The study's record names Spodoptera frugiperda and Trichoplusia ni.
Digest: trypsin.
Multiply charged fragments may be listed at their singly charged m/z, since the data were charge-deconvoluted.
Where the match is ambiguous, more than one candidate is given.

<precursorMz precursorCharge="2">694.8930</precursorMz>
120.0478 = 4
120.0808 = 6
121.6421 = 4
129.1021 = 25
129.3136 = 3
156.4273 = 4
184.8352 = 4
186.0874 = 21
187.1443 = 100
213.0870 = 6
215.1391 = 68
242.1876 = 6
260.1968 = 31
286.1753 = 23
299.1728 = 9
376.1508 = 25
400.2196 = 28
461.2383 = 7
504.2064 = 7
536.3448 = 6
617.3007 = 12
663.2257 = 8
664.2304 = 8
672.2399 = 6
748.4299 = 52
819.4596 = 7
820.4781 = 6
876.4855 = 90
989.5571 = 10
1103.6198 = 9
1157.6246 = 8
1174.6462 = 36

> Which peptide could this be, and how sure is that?
1. TLANIGAPDYIKL (confidence 99%)

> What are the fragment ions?
m/z 260.1968: y2
m/z 536.3448: y4
m/z 748.4299: y6
m/z 819.4596: y7
m/z 876.4855: y8
m/z 989.5571: y9
m/z 1103.6198: y10
m/z 1174.6462: y11
m/z 215.1391: b2
m/z 286.1753: b3
m/z 400.2196: b4
m/z 242.1876: y2-H2O
m/z 1157.6246: y11-NH3
m/z 187.1443: a2
m/z 186.0874: AN internal
m/z 213.0870: PD internal
m/z 299.1728: LAN internal
m/z 376.1508: PDY internal

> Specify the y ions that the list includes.
y2, y4, y6, y7, y8, y9, y10 and y11.

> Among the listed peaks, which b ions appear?
b2, b3 and b4.

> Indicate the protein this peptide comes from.
receptor protein serine/threonine kinase (LOC113505189, A0A7E5WS61, Trichoplusia ni), residues 502 to 514.

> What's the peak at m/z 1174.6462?
The ion at m/z 1174.6462 is y11, corresponding to the last 11 residues (ANIGAPDYIKL), charge 1+.